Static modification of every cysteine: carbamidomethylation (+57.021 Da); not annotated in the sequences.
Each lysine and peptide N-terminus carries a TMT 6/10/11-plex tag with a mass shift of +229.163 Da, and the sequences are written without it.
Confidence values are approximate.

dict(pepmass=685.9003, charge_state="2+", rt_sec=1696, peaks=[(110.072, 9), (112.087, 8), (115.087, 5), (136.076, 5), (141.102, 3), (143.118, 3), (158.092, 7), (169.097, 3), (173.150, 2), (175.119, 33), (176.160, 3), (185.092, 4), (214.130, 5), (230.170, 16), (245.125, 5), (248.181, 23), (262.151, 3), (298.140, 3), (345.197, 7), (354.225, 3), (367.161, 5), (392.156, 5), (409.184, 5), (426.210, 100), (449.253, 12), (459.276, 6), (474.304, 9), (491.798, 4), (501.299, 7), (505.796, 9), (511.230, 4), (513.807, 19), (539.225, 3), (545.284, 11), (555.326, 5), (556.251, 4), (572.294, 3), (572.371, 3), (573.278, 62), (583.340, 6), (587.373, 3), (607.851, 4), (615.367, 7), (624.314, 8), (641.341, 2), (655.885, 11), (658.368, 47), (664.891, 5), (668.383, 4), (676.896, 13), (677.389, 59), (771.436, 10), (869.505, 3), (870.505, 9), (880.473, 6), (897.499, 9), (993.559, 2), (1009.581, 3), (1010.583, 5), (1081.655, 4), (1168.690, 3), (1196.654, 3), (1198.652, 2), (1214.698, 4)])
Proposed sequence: DRVPAELVSR
P(correct): 99%
Also possible: -
Precursor mass error: -1.5 ppm
Share of listed intensity explained: 41%
Bond coverage: 7 of 9
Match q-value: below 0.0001
Protein match: Cytochrome b6-f complex subunit PetP (Synpcc7942_2086, Q31LF3)
Location: 14-23
Organism: Synechococcus elongatus
Order not fixed by the main ion series: P4-E6
Assignments: 112.087 = immonium R-NH3; 158.092 = y1-NH3; 175.119 = y1; 230.170 = whole tag; 245.125 = y2-NH3; 262.151 = y2; 298.140 = PAE internal; 345.197 = b1; 449.253 = b6++; 474.304 = y4; 501.299 = b2; 505.796 = b7++; 513.807 = y9++; 555.326 = b8++; 572.371 = a3; 583.340 = b3-NH3; 676.896 = parent-H2O++; 677.389 = parent-NH3++; 771.436 = y7; 869.505 = a6; 870.505 = y8; 880.473 = b6-NH3; 897.499 = b6; 993.559 = b7-NH3; 1009.581 = y9-NH3; 1010.583 = b7

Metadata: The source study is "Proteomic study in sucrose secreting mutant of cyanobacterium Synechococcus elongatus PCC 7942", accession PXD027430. The analysed material came from Synechococcus elongatus PCC 7942 = FACHB-805. Sample conditions: strain: PCC 7942. The proteins had been digested by trypsin. Instrument = Q Exactive HF.